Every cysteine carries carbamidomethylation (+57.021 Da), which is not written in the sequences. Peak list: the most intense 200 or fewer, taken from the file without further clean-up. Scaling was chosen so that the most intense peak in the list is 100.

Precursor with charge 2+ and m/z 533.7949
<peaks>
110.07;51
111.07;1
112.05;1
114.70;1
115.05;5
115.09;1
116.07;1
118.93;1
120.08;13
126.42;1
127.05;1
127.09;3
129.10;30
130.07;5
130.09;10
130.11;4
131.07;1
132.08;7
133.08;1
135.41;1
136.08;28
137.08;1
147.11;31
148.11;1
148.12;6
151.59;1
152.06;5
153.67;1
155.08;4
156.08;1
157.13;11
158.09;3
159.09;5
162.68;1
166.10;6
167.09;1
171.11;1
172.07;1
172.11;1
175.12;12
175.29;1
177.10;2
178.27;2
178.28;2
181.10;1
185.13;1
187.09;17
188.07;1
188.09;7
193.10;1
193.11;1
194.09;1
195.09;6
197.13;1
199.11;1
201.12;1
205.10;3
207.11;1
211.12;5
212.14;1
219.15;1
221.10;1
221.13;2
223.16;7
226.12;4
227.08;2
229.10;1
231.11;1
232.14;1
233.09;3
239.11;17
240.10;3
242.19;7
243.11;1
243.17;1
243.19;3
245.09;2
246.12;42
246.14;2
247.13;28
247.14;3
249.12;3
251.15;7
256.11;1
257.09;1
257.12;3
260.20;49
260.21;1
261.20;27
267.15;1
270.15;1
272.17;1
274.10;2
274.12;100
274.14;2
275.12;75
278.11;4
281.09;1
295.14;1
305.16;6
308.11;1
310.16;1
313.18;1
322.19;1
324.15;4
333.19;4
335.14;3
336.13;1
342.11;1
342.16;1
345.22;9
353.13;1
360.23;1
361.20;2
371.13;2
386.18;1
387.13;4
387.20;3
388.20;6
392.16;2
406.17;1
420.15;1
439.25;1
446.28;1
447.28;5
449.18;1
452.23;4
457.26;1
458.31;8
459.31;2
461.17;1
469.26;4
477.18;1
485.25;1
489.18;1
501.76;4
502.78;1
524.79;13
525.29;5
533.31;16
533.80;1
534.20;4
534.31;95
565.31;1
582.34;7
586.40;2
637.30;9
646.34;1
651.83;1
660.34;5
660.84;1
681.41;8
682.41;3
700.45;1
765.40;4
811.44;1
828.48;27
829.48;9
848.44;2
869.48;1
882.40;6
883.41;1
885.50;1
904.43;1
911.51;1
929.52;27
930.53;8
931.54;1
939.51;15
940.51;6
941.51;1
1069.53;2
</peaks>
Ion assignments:
175.12  y1
322.19  y2
469.26  y3
582.34  y4
681.41  y5
828.48  y6
929.52  y7
239.11  b2
386.18  b3
485.25  b4
158.09  y1-NH3
305.16  y2-NH3
452.23  y3-NH3
565.31  y4-NH3
911.51  y7-H2O
221.10  b2-H2O
211.12  a2
524.79  parent-H2O^2
533.80  parent^2
360.23  int(FVI)
110.07  imm. H
120.08  imm. F
111.07  imm. H M+1
525.29  parent-H2O^2 M+1
682.41  y5 M+1
829.48  y6 M+1
930.53  y7 M+1
931.54  y7 M+2
Assignment: HTFVIFFR
Confidence in the match: 0.99
Precursor mass error: -0.7 ppm
Explained intensity: 21%
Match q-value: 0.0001
Protein match: Fanconi anemia group D2 protein homolog (Fancd2, Q80V62)
Position in protein: 1227-1234
Order not fixed by the main ion series: none

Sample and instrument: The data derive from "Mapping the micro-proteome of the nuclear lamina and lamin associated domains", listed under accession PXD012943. The material is from Mus musculus. Cleaved with trypsin. For these measurements the instrument was LTQ Orbitrap and fragmentation was done by HCD.